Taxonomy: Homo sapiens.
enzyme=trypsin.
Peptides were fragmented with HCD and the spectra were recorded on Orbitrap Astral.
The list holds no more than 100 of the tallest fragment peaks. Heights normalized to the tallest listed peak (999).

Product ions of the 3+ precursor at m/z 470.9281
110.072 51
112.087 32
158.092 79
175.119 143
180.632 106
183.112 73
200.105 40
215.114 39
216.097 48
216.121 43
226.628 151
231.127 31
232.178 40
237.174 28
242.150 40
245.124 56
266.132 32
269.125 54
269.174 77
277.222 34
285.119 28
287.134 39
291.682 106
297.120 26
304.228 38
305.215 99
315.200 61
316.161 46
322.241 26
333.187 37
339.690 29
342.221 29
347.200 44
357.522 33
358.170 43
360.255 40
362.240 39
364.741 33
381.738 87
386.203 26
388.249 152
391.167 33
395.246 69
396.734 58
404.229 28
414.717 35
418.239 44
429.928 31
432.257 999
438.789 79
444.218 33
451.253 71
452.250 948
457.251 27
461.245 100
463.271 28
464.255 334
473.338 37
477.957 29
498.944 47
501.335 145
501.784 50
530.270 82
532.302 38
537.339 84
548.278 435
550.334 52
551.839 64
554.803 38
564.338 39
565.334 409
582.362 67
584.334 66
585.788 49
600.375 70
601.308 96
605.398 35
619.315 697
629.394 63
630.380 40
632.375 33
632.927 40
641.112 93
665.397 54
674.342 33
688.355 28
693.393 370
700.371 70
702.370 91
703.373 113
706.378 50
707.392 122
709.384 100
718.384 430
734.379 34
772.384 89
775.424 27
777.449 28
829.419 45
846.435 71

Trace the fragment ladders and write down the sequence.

The precursor at m/z 470.9281, charge 3+, has a neutral mass of 1409.762 Da.

Beginning at water plus a proton (19.018), read the y ions from the C-terminus:
y1 175.119: +156.101 = R
y3 333.187: +158.068 = maybe A + S, or G + T; order not shown
y4 461.245: +128.058 = Q
y5 548.278: +87.033 = S
y6 619.315: +71.037 = A
y7 718.384: +99.069 = V
y8 846.435: +128.051 = Q
From the final y ion to the full peptide (MH+): 564.33 = maybe L/I + M(+15.99), or P + Y, after taking off the terminal +304.21; order not shown

With a proton (1.007) as the starting point, the b ladder from the N-terminus reads:
b1 452.250: +451.243 = M(+15.99) with the terminal +304.21
b2 565.334: +113.084 = L/I
b3 693.393: +128.059 = Q

Together the steps give [+304.2071]-M[+15.9949]LQVASQ[gap 158.068]R, with each open stretch written as its mass. Mass does not tell L from I, so L stands for either.

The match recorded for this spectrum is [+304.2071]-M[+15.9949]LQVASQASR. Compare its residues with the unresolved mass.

The gap of 158.068 is AS, calculated 158.069.
Total: 1409.762 Da calculated, 1409.762 Da from the precursor.

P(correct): 99%
Annotated peaks:
immonium R-NH3: 112.09
y1-NH3+: 158.09
y1+: 175.12
internal SQ: 216.10
y4++: 231.13
internal LQ: 242.15
y2-NH3+: 245.12
y5-NH3++: 266.13
internal ASQ-H2O: 269.13
internal ASQ: 287.13
intact tag: 305.22
y3-NH3+: 316.16
y3+: 333.19
internal ASQA: 358.17
internal QVAS: 386.20
y8-H2O++: 414.72
y4-NH3+: 444.22
b1+: 452.25
y4+: 461.25
b2-CH4SO+: 501.34
y5-H2O+: 530.27
a2+: 537.34
y5+: 548.28
b2+: 565.33
y6-H2O+: 601.31
y6+: 619.32
b3-CH4SO+: 629.39
a3+: 665.40
b3+: 693.39
y7-H2O+: 700.37
y7+: 718.38
y8-NH3+: 829.42
y8+: 846.44